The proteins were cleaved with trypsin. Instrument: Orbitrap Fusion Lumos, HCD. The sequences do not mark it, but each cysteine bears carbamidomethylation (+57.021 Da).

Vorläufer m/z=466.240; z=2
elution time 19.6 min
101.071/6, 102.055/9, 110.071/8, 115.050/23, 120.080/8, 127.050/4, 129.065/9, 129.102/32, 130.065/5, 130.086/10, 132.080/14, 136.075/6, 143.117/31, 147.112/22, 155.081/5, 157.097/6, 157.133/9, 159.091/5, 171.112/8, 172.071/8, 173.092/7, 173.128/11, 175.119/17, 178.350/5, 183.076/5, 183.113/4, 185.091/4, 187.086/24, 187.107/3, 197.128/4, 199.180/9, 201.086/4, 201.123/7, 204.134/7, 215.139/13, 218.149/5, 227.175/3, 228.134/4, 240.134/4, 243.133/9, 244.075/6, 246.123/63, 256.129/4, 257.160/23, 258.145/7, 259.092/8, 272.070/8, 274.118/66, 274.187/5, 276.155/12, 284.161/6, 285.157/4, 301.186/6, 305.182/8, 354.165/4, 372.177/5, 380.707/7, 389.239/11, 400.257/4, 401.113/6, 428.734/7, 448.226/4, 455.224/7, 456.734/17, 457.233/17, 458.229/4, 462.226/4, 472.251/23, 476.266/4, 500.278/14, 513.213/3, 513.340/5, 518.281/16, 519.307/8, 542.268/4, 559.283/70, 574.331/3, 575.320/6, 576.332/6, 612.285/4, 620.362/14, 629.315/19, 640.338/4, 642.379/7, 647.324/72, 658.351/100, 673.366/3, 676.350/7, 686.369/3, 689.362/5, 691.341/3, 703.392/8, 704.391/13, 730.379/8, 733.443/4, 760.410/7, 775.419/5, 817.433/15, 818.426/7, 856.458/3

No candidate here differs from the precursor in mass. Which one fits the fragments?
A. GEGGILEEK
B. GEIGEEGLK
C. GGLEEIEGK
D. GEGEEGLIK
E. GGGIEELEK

E.

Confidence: 99%
Ion assignments: 102.055 is Imm-E, 115.050 is b(2), 129.102 is y(1)-18, 130.086 is y(1)-17, 147.112 is y(1), 172.071 is b(3), 228.134 is internal GGI, 257.160 is a(4), 258.145 is y(2)-18, 276.155 is y(2), 285.157 is b(4), 354.165 is internal IEE-18, 372.177 is internal IEE, 380.707 is y(6)^2, 389.239 is y(3), 457.233 is precursor-18^2, 518.281 is y(4), 629.315 is y(5)-18, 647.324 is y(5), 760.410 is y(6), 817.433 is y(7)